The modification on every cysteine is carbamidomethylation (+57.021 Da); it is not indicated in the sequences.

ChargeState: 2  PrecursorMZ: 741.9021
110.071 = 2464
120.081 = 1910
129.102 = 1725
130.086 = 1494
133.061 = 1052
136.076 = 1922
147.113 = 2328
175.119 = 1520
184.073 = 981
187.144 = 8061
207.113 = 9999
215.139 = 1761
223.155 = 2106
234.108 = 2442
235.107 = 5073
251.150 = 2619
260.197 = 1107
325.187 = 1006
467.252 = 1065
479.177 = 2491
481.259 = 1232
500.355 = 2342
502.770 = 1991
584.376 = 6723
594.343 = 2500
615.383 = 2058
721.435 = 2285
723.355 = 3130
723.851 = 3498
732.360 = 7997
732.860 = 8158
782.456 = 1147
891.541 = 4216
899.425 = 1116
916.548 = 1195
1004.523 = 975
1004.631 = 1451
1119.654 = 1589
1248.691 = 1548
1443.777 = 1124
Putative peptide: SFEDLGLHPNLLK
P(correct): 0.99
Modifications: none
Monoisotopic mass: 1481.7878 Da
Precursor mass error: +1.2 ppm
Matched intensity: 49%
Bond coverage: 8 of 12
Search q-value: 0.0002
From protein: ATP-dependent RNA helicase DBP5 (A0A0F7SPH0)
Position in protein: 154-166
Taxon: Phaffia rhodozyma
Order taken from the database: S1-F2, G6-L7, P9-L11
Ion assignments: 110.07 imm H; 120.08 imm F; 129.10 y1-H2O; 130.09 y1-NH3; 147.11 y1; 207.11 a2; 223.16 int LH-CO; 235.11 b2; 251.15 int LH; 260.20 y2; 325.19 int PNL; 479.18 b4; 584.38 y5; 721.44 y6; 891.54 y8; 899.43 b8; 1004.63 y9; 1119.65 y10; 1248.69 y11

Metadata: Sample organism: Phaffia rhodozyma. Sample details: strain: CBS 6938; material: cells; time: 12 h culture; extract: K-ε-GG ubiquitin remnant peptide enrichment. The digest was prepared with trypsin. Instrument: Q Exactive HF-X; fragmentation: HCD.